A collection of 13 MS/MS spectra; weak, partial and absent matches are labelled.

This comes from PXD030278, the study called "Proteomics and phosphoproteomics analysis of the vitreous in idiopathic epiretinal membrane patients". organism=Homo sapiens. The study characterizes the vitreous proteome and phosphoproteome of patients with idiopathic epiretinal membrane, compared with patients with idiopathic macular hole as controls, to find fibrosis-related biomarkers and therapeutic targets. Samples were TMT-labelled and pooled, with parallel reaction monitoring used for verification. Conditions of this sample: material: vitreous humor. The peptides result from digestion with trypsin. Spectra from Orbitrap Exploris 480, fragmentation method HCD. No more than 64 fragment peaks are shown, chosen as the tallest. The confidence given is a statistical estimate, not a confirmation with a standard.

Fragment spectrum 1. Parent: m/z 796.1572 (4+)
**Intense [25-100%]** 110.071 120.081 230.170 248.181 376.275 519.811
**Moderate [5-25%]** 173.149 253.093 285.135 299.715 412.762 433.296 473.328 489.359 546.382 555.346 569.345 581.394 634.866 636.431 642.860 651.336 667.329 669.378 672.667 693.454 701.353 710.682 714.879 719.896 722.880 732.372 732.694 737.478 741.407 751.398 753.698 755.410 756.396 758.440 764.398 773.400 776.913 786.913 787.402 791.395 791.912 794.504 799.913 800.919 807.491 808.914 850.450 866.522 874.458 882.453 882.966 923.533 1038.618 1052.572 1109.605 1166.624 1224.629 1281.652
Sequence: (+229.16)-LVRPEVDVM(+15.99)C(+57.02)TAFHDNE(+57.02)ETFLK(+229.16) (very low); (+229.16)-LVRPEVDVM(+15.99)C(+57.02)TAFH(+57.02)DNEETFLK(+229.16) (very low); (+229.16)-LVRPEVDVM(+15.99)C(+57.02)TAFHDNEE(+57.02)TFLK(+229.16) (very low); (+229.16)-LVRPEVDVM(+15.99)C(+57.02)TAFHD(+57.02)NEETFLK(+229.16) (very low)
Same sequence; the site is what is uncertain.
Measured neutral mass: 3180.600 Da
Peak annotations (first sequence): 110.07 is immonium H, 120.08 is immonium F, 230.17 is intact tag, 253.09 is HD internal, 285.14 is FH internal, 299.72 is b3^2, 376.28 is y1, 412.76 is b5^2, 489.36 is y2, 519.81 is b7^2, 569.35 is b8^2, 581.39 is b3-17, 636.43 is y3, 642.86 is b9^2, 672.67 is b15^3, 701.35 is y9-17^2, 710.68 is b16^3, 722.88 is b10^2, 737.48 is y4, 764.40 is b11-18^2, 773.40 is b11^2, 799.91 is b12-18^2, 807.49 is b5-17, 808.91 is b12^2, 866.52 is y5, 882.45 is b13^2, 1038.62 is b7, 1052.57 is y6, 1166.62 is y7, 1281.65 is y8

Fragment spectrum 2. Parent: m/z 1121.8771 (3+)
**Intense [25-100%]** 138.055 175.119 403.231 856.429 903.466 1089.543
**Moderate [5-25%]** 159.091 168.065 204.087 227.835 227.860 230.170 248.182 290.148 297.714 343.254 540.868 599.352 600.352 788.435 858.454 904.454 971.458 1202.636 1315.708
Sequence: (+229.16)-LQETSN(+0.98)WLLSQQQADGSFQDPC(+57.02)PVLDR picked at isotope +1 (fairly high)
Calculated mass: 3361.6088 Da
Organism: Homo sapiens
Measured neutral mass: 3362.609 Da (M+1 peak)
Peak annotations: 159.09 is immonium W, 175.12 is y1, 230.17 is intact tag, 290.15 is y2, 343.25 is b1, 403.23 is y3, 599.35 is y5, 600.35 is b3, 788.44 is b5, 856.43 is y7, 903.47 is b6, 971.46 is y8, 1089.54 is b7, 1202.64 is b8, 1315.71 is b9

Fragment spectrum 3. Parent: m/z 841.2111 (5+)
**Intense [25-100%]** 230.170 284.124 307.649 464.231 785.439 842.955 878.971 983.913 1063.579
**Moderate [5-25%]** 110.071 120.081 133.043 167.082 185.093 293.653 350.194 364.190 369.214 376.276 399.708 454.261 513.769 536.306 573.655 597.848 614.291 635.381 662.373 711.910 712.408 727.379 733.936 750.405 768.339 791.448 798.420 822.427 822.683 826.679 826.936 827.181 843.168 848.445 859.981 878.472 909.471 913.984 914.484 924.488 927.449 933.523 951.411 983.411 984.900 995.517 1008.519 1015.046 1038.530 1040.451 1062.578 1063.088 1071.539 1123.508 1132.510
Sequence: (+229.16)-SHC(+57.02)IAEVENDEM(+15.99)PADLPSLAADFVESK(+229.16)DVC(+57.02)K(+229.16) with a sodium ion in place of a proton (+21.982 Da); the site is not settled (medium); (+229.16)-SHC(+57.02)IAEVENDEMP(+15.99)ADLPSLAADFVESK(+229.16)DVC(+57.02)K(+229.16) with a sodium ion in place of a proton (+21.982 Da); the site is not settled (very low)
Same sequence; the site is what is uncertain.
Organism: Homo sapiens
Measured neutral mass: 4201.019 Da
Peak annotations (first sequence): 110.07 is immonium H, 120.08 is immonium F, 133.04 is immonium C(cam), 167.08 is PS-18 internal, 185.09 is PS internal, 230.17 is intact tag, 284.12 is PAD internal, 307.65 is b3^2, 364.19 is b4^2, 369.21 is PSLA internal, 376.28 is y1, 399.71 is b5^2, 454.26 is b2, 464.23 is b6^2, 513.77 is b7^2, 536.31 is y2, 597.85 is y6^2, 614.29 is b3, 635.38 is y3, 662.37 is y7^2, 711.91 is y8^2, 712.41 is y8^2 13C, 727.38 is b4, 750.41 is y4, 768.34 is b11^2, 785.44 is y9^2, 798.42 is b5, 842.96 is y10^2, 878.47 is y11^2, 878.97 is y11^2 13C, 913.98 is y12^2, 914.48 is y12^2 13C, 927.45 is b6, 983.41 is b15^2, 983.91 is b15^2 13C, 1008.52 is b7-18, 1062.58 is y15^2, 1063.09 is y15^2 13C

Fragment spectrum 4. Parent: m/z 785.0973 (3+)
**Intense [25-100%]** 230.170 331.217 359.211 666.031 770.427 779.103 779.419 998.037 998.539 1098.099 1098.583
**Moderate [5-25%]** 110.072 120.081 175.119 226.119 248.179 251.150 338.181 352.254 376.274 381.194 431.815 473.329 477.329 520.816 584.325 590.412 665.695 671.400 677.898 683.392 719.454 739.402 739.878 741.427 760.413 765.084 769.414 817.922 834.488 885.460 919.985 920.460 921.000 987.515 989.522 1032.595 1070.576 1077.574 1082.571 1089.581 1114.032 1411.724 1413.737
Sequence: not identified
Measured neutral mass: 2352.270 Da

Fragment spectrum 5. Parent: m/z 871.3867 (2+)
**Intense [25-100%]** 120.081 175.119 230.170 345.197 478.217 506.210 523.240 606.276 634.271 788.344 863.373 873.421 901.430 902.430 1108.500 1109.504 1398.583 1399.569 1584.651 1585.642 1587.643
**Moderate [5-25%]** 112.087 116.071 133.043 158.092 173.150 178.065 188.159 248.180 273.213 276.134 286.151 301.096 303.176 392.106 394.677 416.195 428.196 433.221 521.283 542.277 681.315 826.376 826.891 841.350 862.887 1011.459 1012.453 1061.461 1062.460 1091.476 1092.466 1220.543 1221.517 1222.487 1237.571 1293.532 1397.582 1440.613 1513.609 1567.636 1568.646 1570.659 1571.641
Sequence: (+229.16)-DC(+57.02)Q(+0.98)PGLC(+57.02)C(+57.02)AFQR (high)
Calculated mass: 1740.7585 Da
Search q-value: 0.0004
Organism: Homo sapiens
Measured neutral mass: 1740.759 Da
Peak annotations: 112.09 is immonium R-17, 120.08 is immonium F, 133.04 is immonium C(cam), 158.09 is y1-17, 175.12 is y1, 230.17 is intact tag, 286.15 is y2-17, 303.18 is y2, 345.20 is b1, 392.11 is C(+57.02)C(+57.02)A internal, 428.20 is PGLC(+57.02) internal, 433.22 is y3-17, 521.28 is y4, 606.28 is a3, 634.27 is b3, 681.32 is y5, 788.34 is b5, 841.35 is y6, 862.89 is precursor-17^2, 901.43 is b6, 1011.46 is y8, 1061.46 is b7, 1091.48 is y9-17, 1108.50 is y9, 1397.58 is y11, 1567.64 is b11

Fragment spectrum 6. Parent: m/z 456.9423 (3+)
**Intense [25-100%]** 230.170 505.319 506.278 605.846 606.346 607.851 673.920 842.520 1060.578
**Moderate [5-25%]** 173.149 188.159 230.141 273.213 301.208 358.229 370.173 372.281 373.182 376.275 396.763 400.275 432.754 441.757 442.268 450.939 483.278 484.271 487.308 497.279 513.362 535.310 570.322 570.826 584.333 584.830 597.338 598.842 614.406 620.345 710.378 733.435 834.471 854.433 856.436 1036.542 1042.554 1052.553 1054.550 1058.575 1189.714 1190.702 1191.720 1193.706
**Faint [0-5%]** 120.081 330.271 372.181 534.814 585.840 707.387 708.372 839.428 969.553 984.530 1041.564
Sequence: (+229.16)-AVLTIDEK(+229.16) and a sodium ion in place of a proton (+21.982 Da), position not fixed by the fragments (fairly high)
Measured neutral mass: 1367.805 Da
Peak annotations: 230.17 is intact tag, 273.21 is a1, 301.21 is b1, 372.28 is a2, 376.28 is y1, 400.28 is b2, 450.94 is precursor-18^3, 487.31 is y2-18, 505.32 is y2, 513.36 is b3, 534.81 is y7^2, 614.41 is b4, 839.43 is y5-17, 969.55 is y6

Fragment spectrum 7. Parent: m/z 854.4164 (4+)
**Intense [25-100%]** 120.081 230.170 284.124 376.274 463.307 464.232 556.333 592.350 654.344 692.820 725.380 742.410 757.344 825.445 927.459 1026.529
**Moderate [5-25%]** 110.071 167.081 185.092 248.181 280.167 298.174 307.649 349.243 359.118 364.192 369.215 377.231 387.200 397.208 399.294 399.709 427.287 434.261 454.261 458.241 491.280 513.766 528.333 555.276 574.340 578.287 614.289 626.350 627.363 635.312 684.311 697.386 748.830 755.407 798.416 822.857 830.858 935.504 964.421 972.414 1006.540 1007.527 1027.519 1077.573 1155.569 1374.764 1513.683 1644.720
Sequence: (+229.16)-SHC(+57.02)IAEVENDEMPADLPSLAAD(-18.01)FVESK(+229.16) (medium); (+229.16)-SHC(+57.02)IAEVENDEMPADLPSLAADFVE(-18.01)SK(+229.16) (very low)
Same sequence; the site is what is uncertain.
Organism: Homo sapiens
Measured neutral mass: 3413.636 Da
Peak annotations (first sequence): 110.07 is immonium H, 120.08 is immonium F, 167.08 is PS-18 internal, 185.09 is PS internal, 230.17 is intact tag, 280.17 is LPS-18 internal, 284.12 is PAD internal, 298.17 is LPS internal, 307.65 is b3^2, 359.12 is END internal, 364.19 is b4^2, 369.22 is PSLA internal, 376.27 is y1, 397.21 is PADL internal, 399.71 is b5^2, 454.26 is b2, 463.31 is y2, 464.23 is b6^2, 513.77 is b7^2, 574.34 is y3-18, 578.29 is b8^2, 592.35 is y3, 614.29 is b3, 635.31 is b9^2, 684.31 is b10-17^2, 692.82 is b10^2, 748.83 is b11-17^2, 757.34 is b11^2, 798.42 is b5, 822.86 is b12^2, 927.46 is b6, 935.50 is y6, 964.42 is b15^2, 1006.54 is y7, 1026.53 is b7, 1077.57 is y8, 1155.57 is b8, 1513.68 is b11, 1644.72 is b12

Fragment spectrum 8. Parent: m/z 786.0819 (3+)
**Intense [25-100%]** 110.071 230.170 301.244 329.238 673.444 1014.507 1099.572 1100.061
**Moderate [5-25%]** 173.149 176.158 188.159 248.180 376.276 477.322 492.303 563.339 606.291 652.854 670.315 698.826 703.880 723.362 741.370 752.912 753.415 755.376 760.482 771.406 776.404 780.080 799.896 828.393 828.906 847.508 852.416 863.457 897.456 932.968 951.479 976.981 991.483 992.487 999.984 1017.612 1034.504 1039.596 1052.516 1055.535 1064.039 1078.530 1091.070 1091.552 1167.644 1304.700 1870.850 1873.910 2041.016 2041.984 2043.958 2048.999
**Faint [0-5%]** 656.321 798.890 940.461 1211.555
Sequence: no peptide assigned
Measured neutral mass: 2355.224 Da

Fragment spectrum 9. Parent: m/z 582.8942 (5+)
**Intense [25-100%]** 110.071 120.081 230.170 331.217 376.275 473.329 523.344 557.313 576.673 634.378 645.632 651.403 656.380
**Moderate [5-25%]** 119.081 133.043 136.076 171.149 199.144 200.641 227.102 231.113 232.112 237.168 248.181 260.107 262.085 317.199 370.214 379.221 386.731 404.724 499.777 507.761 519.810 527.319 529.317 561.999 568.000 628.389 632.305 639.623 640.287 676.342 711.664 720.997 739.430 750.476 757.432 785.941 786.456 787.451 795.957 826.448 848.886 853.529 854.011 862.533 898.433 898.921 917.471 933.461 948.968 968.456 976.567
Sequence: (+229.16)-TPEVTC(+57.02)VVVDVSHEDPEVQFK(+229.16) with a potassium ion in place of a proton (+37.956 Da); the site is not settled (fairly high)
Organism: Homo sapiens
Measured neutral mass: 2909.435 Da
Peak annotations: 110.07 is immonium H, 120.08 is immonium F, 133.04 is immonium C(cam), 171.15 is VV-28 internal, 199.14 is VV internal, 227.10 is PE internal, 230.17 is intact tag, 232.11 is C(+57.02)V-28 internal, 260.11 is C(+57.02)V internal, 262.09 is TC(+57.02) internal, 331.22 is b1, 376.28 is y1, 507.76 is y6^2, 523.34 is y2, 529.32 is a3, 557.31 is b3, 628.39 is a4, 632.31 is y14^3, 634.38 is y3-17, 651.40 is y3, 656.38 is b4, 739.43 is b5-18, 750.48 is y4, 757.43 is b5, 848.89 is y12^2, 898.43 is y13^2, 917.47 is b6, 948.97 is b15^2

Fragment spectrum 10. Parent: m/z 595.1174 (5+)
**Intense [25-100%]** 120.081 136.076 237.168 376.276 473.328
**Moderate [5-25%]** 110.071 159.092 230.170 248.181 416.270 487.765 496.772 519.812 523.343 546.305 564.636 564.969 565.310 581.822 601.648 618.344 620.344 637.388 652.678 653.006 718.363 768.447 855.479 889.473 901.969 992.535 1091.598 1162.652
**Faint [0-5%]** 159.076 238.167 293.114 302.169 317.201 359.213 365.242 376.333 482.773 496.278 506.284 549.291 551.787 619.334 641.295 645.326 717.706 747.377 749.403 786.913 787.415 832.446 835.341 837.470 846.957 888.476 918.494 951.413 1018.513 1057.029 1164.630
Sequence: (+229.16)-SVPPSASHVAPTET(-18.01)FTYEWTVPK(+229.16) (very low); (+229.16)-SVPPSASHVAPT(-18.01)ETFTYEWTVPK(+229.16) (very low); (+229.16)-SVPPSASHVAPTE(-18.01)TFTYEWTVPK(+229.16) (very low)
Same sequence; the site is what is uncertain.
Measured neutral mass: 2970.551 Da
Peak annotations (first sequence): 110.07 is immonium H, 120.08 is immonium F, 136.08 is immonium Y, 159.08 is SA internal, 159.09 is immonium W, 230.17 is intact tag, 237.17 is y2^2, 293.11 is YE internal, 317.20 is b1, 376.28 is y1, 416.27 is b2, 473.33 is y2, 487.77 is b8-18^2, 496.77 is b8^2, 546.31 is b9^2, 581.82 is b10^2, 768.45 is b6, 786.91 is b14^2, 787.42 is b14^2 13C, 837.47 is b7-18, 855.48 is b7, 901.97 is b16-18^2, 992.54 is b8, 1057.03 is b18^2, 1091.60 is b9, 1162.65 is b10

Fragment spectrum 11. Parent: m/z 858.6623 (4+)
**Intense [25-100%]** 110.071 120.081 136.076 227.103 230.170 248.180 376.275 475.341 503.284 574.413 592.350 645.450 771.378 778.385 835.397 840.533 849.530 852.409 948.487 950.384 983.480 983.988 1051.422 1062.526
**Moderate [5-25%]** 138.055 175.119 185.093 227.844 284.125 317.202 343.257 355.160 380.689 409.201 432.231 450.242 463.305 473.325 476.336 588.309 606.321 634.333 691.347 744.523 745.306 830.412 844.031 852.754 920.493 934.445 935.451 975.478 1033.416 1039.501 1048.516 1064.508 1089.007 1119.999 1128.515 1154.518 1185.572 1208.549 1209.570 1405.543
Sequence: (+229.16)-LC(+57.02)MGSGLNLC(+57.02)EPN(+0.98)NK(+229.16)EGYYGYTGAFR picked at isotope +1 (fairly high)
Calculated mass: 3429.6198 Da
Organism: Homo sapiens
Measured neutral mass: 3430.620 Da (M+1 peak)
Peak annotations: 120.08 is immonium F, 136.08 is immonium Y, 175.12 is y1, 230.17 is intact tag, 343.26 is b1, 450.24 is y4, 503.28 is b2, 606.32 is a3, 634.33 is b3, 691.35 is b4, 771.38 is y7, 778.39 is b5, 835.40 is b6, 920.49 is a7, 934.45 is y8, 935.45 is y14^2, 948.49 is b7, 975.48 is y15-17^2, 983.99 is y15^2, 1039.50 is y16-18^2, 1048.52 is y16^2, 1062.53 is b8, 1120.00 is y17-17^2, 1128.52 is y17^2, 1154.52 is y10

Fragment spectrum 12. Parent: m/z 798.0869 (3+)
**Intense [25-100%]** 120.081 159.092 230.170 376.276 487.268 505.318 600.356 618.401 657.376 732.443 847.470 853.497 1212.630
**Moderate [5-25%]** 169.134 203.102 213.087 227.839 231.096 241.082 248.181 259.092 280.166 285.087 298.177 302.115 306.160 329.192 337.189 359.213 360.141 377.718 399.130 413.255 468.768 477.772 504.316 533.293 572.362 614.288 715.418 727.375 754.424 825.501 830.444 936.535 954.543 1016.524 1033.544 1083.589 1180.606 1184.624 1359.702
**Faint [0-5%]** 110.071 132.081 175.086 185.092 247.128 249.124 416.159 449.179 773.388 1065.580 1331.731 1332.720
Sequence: (+229.16)-EQLGPVTQ(+0.98)EFWDNLEK(+229.16) (high)
Calculated mass: 2391.2364 Da
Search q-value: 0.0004
Measured neutral mass: 2391.239 Da
Peak annotations: 120.08 is immonium F, 159.09 is immonium W, 203.10 is TQ(+0.98)-28 internal, 213.09 is TQ(+0.98)-18 internal, 230.17 is intact tag, 231.10 is TQ(+0.98) internal, 241.08 is Q(+0.98)E-18 internal, 259.09 is Q(+0.98)E internal, 280.17 is PVT-18 internal, 298.18 is PVT internal, 302.12 is WD internal, 359.21 is b1, 360.14 is TQ(+0.98)E internal, 376.28 is y1, 416.16 is WDN internal, 449.18 is FWD internal, 487.27 is b2, 505.32 is y2, 572.36 is a3, 600.36 is b3, 618.40 is y3, 657.38 is b4, 715.42 is y4-17, 732.44 is y4, 754.42 is b5, 825.50 is a6, 830.44 is y5-17, 847.47 is y5, 853.50 is b6, 936.54 is b7-18, 954.54 is b7, 1016.52 is y6-17, 1033.54 is y6, 1065.58 is b8-18, 1083.59 is b8, 1180.61 is y7, 1212.63 is b9, 1359.70 is b10

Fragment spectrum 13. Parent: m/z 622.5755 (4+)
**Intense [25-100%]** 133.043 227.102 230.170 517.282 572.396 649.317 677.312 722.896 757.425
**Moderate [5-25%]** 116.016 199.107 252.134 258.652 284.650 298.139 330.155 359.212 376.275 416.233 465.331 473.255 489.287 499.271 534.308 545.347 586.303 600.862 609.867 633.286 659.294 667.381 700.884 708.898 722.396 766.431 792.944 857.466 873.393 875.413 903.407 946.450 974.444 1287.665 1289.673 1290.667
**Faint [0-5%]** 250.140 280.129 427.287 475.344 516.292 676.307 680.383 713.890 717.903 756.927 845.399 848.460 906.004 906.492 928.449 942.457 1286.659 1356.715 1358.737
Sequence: (+229.16)-EGTC(+57.02)PEAPT(-18.01)DEC(+57.02)K(+229.16)PVK(+229.16) (medium)
Measured neutral mass: 2486.273 Da
Peak annotations: 133.04 is immonium C(cam), 199.11 is PE-28 internal, 227.10 is PE internal, 230.17 is intact tag, 252.13 is APT(-18.01) internal, 280.13 is PEA-18 internal, 298.14 is PEA internal, 359.21 is b1, 376.28 is y1, 416.23 is b2, 465.33 is y4^2, 475.34 is y2, 489.29 is a3, 499.27 is b3-18, 517.28 is b3, 545.35 is y5^2, 572.40 is y3, 600.86 is y6-18^2, 609.87 is y6^2, 649.32 is a4, 667.38 is y7^2, 677.31 is b4, 708.90 is y8^2, 757.43 is y9^2, 792.94 is y10^2, 848.46 is y11-18^2, 857.47 is y11^2, 875.41 is a6, 903.41 is b6, 942.46 is PT(-18.01)DEC(+57.02)K(+229.16) internal, 946.45 is a7, 974.44 is b7